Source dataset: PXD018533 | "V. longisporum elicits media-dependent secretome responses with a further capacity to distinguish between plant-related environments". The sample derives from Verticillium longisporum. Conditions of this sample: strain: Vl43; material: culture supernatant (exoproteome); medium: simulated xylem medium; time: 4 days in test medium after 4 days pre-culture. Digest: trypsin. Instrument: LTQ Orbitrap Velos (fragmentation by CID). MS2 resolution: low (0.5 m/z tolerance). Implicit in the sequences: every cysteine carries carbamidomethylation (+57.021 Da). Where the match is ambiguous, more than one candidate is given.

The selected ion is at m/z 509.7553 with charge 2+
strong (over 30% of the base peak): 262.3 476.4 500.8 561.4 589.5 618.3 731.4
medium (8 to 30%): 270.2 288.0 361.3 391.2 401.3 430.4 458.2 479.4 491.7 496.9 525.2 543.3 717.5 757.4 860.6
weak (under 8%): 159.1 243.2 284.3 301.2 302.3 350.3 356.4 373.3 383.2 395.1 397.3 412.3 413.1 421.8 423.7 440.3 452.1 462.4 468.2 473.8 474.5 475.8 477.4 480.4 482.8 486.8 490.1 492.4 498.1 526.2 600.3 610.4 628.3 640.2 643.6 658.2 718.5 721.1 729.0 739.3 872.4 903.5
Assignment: ASELGGLEDK
How sure: 0.99
PTMs: none
Molecular formula: C42H71N11O18
Theoretical neutral mass: 1017.4979 Da
Precursor error: -1.8 ppm
Backbone bonds with an ion: 7 of 9
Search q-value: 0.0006
Neutral mass: 1017.496 Da
Fragment ions: [(262.3, "y(2)"), (391.2, "y(3)"), (561.4, "y(5)"), (618.3, "y(6)"), (731.4, "y(7)"), (860.6, "y(8)"), (159.1, "b(2)"), (288.0, "b(3)"), (401.3, "b(4)"), (458.2, "b(5)"), (628.3, "b(7)"), (757.4, "b(8)"), (872.4, "b(9)"), (543.3, "y(5)-H2O"), (270.2, "b(3)-H2O"), (383.2, "b(4)-H2O"), (440.3, "b(5)-H2O"), (610.4, "b(7)-H2O"), (739.3, "b(8)-H2O"), (500.8, "prec-H2O++")]